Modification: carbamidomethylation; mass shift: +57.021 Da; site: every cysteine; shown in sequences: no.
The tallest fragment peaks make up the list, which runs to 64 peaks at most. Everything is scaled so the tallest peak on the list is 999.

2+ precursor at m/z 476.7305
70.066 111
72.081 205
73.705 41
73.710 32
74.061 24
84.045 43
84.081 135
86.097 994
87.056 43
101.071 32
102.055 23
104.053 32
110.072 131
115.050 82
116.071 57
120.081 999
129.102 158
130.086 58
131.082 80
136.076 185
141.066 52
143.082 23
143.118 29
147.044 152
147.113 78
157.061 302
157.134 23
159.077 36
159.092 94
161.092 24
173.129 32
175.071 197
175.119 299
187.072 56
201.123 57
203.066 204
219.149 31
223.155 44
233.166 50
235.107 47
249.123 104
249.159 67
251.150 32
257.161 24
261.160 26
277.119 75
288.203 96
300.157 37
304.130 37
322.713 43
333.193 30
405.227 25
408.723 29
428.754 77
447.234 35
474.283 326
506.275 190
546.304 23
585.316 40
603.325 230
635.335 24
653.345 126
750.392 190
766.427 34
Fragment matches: 84.045: imm E-H2O, 86.097: imm L/I, 102.055: imm E, 120.081: imm F, 159.092: imm W, 175.071: a2, 175.119: y1, 203.066: b2, 249.123: int(FE-CO), 277.119: int(FE), 288.203: y2, 474.283: y3, 585.316: y4-H2O, 603.325: y4, 750.392: y5
Possible identities:
1. SDFEWLR, 98%
Modified residues: none
Molecular formula: C44H61N11O13
Calculated mass: 951.4450 Da
Error: +1.5 ppm
Cleavages seen: 5 of 6
Source protein: Sorting nexin-3 (NEMVEDRAFT_v1g244464, A7SD93)
Taxon: Nematostella vectensis
Neutral mass: 951.446 Da

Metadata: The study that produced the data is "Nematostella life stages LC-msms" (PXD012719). Organism: Nematostella vectensis. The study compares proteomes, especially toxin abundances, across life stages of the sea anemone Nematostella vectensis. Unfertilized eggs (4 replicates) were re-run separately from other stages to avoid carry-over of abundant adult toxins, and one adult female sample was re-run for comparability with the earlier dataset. Proteins were subjected to digestion with trypsin. The instrument in this experiment was Q Exactive; ions were fragmented by HCD.